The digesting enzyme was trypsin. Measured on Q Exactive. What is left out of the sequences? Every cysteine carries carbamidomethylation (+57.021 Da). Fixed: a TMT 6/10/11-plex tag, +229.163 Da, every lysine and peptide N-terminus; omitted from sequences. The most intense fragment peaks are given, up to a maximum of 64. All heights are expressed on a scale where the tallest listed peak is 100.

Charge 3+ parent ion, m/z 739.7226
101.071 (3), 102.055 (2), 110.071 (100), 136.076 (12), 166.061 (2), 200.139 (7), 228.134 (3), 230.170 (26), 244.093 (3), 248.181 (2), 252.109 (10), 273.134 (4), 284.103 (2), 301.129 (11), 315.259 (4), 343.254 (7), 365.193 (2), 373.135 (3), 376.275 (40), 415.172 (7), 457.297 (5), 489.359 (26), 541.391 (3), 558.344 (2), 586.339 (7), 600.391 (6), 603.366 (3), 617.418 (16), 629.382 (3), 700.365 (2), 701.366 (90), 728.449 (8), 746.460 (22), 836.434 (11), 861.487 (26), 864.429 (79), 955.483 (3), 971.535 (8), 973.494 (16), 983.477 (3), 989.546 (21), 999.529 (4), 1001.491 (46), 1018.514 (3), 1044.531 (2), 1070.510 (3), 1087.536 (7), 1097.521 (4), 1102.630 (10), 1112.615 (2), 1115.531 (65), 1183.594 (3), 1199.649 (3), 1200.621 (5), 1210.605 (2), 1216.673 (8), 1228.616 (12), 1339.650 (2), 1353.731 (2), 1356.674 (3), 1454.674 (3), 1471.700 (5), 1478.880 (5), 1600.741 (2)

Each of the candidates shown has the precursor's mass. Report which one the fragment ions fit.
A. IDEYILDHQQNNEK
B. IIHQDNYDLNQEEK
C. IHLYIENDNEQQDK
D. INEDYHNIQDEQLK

(D)

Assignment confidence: confident
Explained peaks: 110.071 immonium H; 701.366 b4; 864.429 b5; 1115.531 b7; 1001.491 b6; 376.275 y1; 489.359 y2; 861.487 y5; 230.170 tag ion; 746.460 y4; 989.546 y6; 617.418 y3; 973.494 a6; 136.076 immonium Y; 1228.616 b8; 301.129 internal YH; 836.434 a5; 252.109 internal HN; 1102.630 y7; 971.535 y6-H2O; 728.449 y4-H2O; 1216.673 y8; 415.172 internal YHN; 1087.536 a7; 586.339 b3; 343.254 b1; 200.139 internal NI-CO; 600.391 y3-NH3; 1471.700 b10; 1200.621 a8; 457.297 b2; 315.259 a1; 273.134 internal YH-CO; 1097.521 b7-H2O; 1356.674 b9; 1454.674 b10-NH3; 244.093 internal NE; 373.135 internal QDE; 228.134 internal NI; 1199.649 y8-NH3; 101.071 immonium Q; 983.477 b6-H2O; 558.344 a3; 1353.731 y9; 1600.741 b11; 1339.650 b9-NH3; 102.055 immonium E; 1210.605 b8-H2O; 365.193 internal HNI